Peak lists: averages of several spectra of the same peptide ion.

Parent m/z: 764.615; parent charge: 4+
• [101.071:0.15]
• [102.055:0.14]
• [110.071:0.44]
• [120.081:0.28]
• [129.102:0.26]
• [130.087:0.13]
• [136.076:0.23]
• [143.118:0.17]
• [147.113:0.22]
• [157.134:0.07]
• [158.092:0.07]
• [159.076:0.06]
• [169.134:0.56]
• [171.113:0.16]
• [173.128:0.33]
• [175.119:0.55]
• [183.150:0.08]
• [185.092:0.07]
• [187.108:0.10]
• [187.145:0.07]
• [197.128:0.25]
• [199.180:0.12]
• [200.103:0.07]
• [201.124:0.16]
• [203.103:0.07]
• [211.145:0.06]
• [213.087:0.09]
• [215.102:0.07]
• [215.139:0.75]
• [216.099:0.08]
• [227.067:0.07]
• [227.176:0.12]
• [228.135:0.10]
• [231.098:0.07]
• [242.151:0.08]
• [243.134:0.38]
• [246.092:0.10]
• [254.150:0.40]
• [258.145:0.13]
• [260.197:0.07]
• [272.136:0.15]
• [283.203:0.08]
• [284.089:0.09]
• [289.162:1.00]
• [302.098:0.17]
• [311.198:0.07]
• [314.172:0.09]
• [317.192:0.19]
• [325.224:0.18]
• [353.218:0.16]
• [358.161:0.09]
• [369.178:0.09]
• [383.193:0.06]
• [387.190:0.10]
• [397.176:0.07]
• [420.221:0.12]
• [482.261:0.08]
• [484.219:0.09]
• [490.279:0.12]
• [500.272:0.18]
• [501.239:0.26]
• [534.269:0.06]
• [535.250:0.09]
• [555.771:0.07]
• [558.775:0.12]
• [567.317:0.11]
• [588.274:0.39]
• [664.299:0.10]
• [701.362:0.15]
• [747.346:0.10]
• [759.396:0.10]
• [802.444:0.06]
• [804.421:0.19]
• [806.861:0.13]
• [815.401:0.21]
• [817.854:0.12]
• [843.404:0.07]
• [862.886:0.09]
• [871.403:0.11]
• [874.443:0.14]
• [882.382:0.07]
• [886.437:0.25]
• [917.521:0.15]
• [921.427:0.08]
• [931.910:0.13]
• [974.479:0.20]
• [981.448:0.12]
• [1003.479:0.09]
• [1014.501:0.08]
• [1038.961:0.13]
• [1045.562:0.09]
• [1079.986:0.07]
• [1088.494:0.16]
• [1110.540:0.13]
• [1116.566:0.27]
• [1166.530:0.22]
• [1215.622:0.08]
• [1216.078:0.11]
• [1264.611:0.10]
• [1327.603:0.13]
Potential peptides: {"LEDGLPVGVVDVVEGLDGC[Carbamidomethyl]HSANISPDNR + a sodium ion in place of a proton (+21.982 Da) (site open)": "99%"}
Protein match: 6-phosphogluconolactonase (pgl, P52697) | Taxon: Escherichia coli
Marked peaks: 175.12 [y1], 289.16 [y2], 501.24 [y4], 588.27 [y5], 701.36 [y6], 815.40 [y7], 886.44 [y8], 1110.54 [y10], 555.77 [y10++], 1327.60 [y12], 664.30 [y12++], 806.86 [y15++], 871.40 [y16++], 1038.96 [y19++], 1088.49 [y20++], 1166.53 [y22++], 1216.08 [y23++], 1264.61 [y24++], 843.40 [y24+++], 981.45 [y28+++], 243.13 [b2], 358.16 [b3], 1116.57 [b11], 1215.62 [b12], 158.09 [y1-NH3], 272.14 [y2-NH3], 484.22 [y4-NH3], 862.89 [y16-NH3++], 1079.99 [y20-NH3++], 397.18 [b4-H2O], 215.14 [a2], 143.12 [int(GL-CO)], 159.08 [int(SA)], 169.13 [int(PV-CO)], 171.11 [int(GL)], 173.13 [int(IS-CO)], 183.15 [int(LP-CO)], 185.09 [int(SP)], 197.13 [int(PV)], 201.12 [int(IS)], 211.15 [int(LP)], 213.09 [int(PD)], 228.14 [int(NI)], 254.15 [int(PVG)], 284.09 [int(EDG-H2O)], 302.10 [int(EDG)], 353.22 [int(PVGV)], 383.19 [int(DGLP)], 102.06 [imm(E)], 110.07 [imm(H)]

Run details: The biological source of the sample is Escherichia coli. The technique used to fragment the peptides was HCD.